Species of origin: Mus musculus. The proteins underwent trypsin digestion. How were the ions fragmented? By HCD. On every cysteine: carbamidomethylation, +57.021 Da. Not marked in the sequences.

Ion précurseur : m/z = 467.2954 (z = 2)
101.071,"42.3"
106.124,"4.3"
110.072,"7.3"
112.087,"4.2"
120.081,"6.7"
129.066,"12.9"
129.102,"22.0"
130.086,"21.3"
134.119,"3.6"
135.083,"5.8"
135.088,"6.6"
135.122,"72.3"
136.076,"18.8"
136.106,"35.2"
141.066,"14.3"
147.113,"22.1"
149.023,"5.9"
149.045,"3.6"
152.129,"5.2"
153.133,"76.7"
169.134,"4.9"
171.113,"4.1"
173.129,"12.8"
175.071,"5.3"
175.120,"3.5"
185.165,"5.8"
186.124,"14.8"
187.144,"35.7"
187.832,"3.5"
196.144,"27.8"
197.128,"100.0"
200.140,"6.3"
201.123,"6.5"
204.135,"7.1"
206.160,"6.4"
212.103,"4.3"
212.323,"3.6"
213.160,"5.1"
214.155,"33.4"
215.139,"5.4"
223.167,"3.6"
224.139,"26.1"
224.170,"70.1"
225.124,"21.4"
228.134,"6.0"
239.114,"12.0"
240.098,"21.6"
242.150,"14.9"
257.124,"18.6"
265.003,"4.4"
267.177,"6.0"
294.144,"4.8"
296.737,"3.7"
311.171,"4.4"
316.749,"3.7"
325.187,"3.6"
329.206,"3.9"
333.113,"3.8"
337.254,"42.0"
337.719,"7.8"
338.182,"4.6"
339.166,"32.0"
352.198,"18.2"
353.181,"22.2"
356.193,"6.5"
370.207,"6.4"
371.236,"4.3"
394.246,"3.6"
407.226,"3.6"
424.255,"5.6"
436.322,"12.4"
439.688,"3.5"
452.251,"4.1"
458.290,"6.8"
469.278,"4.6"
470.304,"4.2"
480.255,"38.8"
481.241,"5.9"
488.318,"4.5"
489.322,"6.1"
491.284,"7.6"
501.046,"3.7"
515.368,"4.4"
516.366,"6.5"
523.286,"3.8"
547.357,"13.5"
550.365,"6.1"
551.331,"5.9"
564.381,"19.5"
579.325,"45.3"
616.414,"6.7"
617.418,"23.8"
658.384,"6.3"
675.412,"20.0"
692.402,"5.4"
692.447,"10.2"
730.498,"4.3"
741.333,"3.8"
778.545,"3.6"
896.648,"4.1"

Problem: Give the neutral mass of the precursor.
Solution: Evaluating 2 × (m/z − 1.00728) gives 932.576 Da.

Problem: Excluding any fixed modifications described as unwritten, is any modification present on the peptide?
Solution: Yes. To be listed: a heavy SILAC label on K8.

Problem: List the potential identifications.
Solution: QLQQVIAK[+6.0201] [99%]

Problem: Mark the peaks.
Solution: 101.071 a1 | 135.122 y1-H2O | 136.106 y1-NH3 | 153.133 y1 | 185.165 internal VI-CO | 200.140 internal QV-CO | 206.160 y2-H2O | 213.160 internal VI | 214.155 a2 | 224.139 b2-H2O | 224.170 y2 | 225.124 b2-NH3 | 228.134 internal QV | 242.150 b2 | 257.124 internal QQ | 337.254 y3 | 352.198 b3-H2O | 353.181 b3-NH3 | 356.193 internal QQV | 370.207 b3 | 436.322 y4 | 458.290 parent-H2O(2+) | 469.278 internal LQQV | 480.255 b4-H2O | 481.241 b4-NH3 | 547.357 y5-NH3 | 564.381 y5 | 579.325 b5-H2O | 675.412 y6-NH3 | 692.402 b6-H2O

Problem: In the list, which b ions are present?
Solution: b2 and b3.